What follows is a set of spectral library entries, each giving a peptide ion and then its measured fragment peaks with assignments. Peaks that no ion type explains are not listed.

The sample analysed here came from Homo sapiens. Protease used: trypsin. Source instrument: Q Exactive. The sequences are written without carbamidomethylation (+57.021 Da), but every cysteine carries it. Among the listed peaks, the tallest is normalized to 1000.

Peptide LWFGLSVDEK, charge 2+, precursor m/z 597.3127
mz=147.113 i=29 label=y1
mz=159.092 i=99 label=Imm-W
mz=272.175 i=253 label=a2
mz=276.155 i=34 label=y2
mz=300.170 i=271 label=b2
mz=391.182 i=40 label=y3
mz=490.249 i=39 label=y4
mz=577.281 i=52 label=y5
mz=747.388 i=381 label=y7
mz=894.456 i=1000 label=y8
mz=1080.529 i=37 label=y9
Probability correct: 99%